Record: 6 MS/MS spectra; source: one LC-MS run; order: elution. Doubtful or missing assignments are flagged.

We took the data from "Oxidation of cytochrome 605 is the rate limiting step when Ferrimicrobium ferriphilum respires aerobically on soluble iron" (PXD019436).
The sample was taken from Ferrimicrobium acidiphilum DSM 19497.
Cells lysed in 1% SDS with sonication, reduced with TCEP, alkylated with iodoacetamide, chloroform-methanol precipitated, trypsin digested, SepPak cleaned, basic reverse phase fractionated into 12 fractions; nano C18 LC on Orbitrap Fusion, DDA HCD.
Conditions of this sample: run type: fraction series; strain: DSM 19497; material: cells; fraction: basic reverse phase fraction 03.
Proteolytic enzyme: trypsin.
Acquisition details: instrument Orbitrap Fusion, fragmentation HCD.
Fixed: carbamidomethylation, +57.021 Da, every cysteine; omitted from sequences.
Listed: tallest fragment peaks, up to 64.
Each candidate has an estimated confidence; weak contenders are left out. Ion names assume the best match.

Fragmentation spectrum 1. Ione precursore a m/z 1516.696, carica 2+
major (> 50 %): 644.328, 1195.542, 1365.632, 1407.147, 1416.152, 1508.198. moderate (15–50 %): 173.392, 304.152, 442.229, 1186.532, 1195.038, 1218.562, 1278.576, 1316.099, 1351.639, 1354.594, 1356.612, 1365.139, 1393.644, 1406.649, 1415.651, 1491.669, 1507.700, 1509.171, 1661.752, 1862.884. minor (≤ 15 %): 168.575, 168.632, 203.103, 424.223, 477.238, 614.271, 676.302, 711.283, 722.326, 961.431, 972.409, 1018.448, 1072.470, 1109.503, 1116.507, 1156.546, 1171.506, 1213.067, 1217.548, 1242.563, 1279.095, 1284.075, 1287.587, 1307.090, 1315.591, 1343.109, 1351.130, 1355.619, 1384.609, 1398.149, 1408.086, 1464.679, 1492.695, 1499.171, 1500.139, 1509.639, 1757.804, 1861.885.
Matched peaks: 203.103 [y2], 304.152 [y3], 644.328 [y7], 1116.507 [y11], 1217.548 [y12], 1354.594 [y13], 1491.669 [y14], 1661.752 [y16], 1861.885 [y18], 1213.067 [y23^2], 1278.576 [y24^2], 1343.109 [y25^2], 1393.644 [y26^2], 477.238 [b4], 722.326 [b6], 972.409 [b8], 1171.506 [b10], 1195.038 [b21^2], 1315.591 [b24^2], 1365.139 [b25^2], 1415.651 [b26^2], 442.229 [y5-H2O], 961.431 [y10-H2O], 1384.609 [y26-H2O^2], 1186.532 [b21-NH3^2], 1307.090 [b24-NH3^2], 1356.612 [b25-NH3^2], 1406.649 [b26-H2O^2], 1407.147 [b26-NH3^2], 1507.700 [prec-H2O^2], 1508.198 [prec-NH3^2], 1195.542 [b21^2 M+1], 1316.099 [b24^2 M+1], 1365.632 [b25^2 M+1], 1416.152 [b26^2 M+1], 1862.884 [y18 M+1]
Best match: FVTEMNSYAQSLGLHHTHYGDPSGVTPS (99%)

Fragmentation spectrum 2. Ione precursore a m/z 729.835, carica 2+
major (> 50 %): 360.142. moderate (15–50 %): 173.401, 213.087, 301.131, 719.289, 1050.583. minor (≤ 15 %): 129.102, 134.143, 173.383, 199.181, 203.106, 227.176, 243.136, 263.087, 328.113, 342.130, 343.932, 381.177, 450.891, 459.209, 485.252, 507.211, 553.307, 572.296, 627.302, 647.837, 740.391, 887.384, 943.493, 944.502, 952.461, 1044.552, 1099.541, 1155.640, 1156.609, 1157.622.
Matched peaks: 263.087 [y2], 360.142 [y3], 507.211 [y4], 719.289 [y6], 887.384 [y8], 227.176 [b2], 485.252 [b4], 572.296 [b5], 740.391 [b7], 952.461 [b9], 1099.541 [b10], 342.130 [y3-H2O], 199.181 [a2], 213.087 [int. PD], 243.136 [int. IE], 381.177 [int. PAPD], 459.209 [int. IEES]
Best match: LIEESPAPDFPDE (99%)

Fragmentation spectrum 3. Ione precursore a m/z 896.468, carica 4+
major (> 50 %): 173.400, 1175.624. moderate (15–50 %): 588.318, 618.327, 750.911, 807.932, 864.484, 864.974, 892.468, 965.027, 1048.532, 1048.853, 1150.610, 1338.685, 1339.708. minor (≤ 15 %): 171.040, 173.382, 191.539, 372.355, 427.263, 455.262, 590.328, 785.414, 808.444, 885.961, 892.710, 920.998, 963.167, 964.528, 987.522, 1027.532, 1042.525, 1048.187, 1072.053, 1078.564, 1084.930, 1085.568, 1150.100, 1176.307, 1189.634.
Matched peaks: 750.911 [y13^2], 807.932 [y14^2], 864.484 [y15^2], 920.998 [y16^2], 964.528 [y17^2], 1150.610 [y20^2], 1084.930 [y28^3], 1175.624 [b21^2], 965.027 [y17^2 M+1]
Best match: GCLDIERPITKNEQ[Deamidated]SLLNPIGINCIRPFGTR (35%); or GCLDIERPITKN[Deamidated]EQSLLNPIGINCIRPFGTR (35%); or GCLDIERPITKNEQSLLN[Deamidated]PIGINCIRPFGTR (5%)

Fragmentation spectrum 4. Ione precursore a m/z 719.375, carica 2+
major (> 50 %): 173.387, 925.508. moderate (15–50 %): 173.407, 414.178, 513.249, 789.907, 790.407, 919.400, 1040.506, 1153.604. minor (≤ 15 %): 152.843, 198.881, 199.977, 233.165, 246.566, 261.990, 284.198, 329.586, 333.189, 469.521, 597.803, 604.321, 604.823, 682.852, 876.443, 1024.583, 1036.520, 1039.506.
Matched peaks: 925.508 [y7], 1024.583 [y8], 414.178 [b3], 513.249 [b4]
Best match: EFHVPPALWWR (25%)

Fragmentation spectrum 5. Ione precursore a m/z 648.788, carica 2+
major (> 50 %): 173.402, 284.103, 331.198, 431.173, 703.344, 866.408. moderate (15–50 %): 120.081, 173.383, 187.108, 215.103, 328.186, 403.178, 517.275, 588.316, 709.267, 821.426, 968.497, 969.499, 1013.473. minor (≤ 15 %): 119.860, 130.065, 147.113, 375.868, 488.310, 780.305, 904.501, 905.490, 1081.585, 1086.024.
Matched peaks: 147.113 [y1], 331.198 [y3], 517.275 [y4], 588.316 [y5], 703.344 [y6], 866.408 [y7], 1013.473 [y8], 284.103 [b2], 431.173 [b3], 709.267 [b5], 780.305 [b6], 403.178 [a3], 120.081 [imm F]
Best match: WN[Ammonia-loss]FYDAWPSK (75%)

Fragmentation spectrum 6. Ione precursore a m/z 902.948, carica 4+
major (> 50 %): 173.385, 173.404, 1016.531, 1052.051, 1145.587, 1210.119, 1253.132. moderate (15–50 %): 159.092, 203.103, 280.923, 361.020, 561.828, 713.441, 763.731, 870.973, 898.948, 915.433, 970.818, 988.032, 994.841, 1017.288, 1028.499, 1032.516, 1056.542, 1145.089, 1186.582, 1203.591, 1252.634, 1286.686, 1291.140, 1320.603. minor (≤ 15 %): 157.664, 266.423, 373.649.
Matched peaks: 1286.686 [y13], 988.032 [y19^2], 1016.531 [y20^2], 1052.051 [y21^2], 1145.089 [y22^2], 763.731 [y22^3], 1291.140 [y24^2], 915.433 [b11], 1028.499 [b12], 1320.603 [b14], 1203.591 [prec^3], 159.092 [imm W], 1145.587 [y22^2 M+1]
Best match: AN[Deamidated]GSIANASGALYEWAGGYAFHLPTVADAGKIEASK (50%); or ANGSIAN[Deamidated]ASGALYEWAGGYAFHLPTVADAGKIEASK (5%)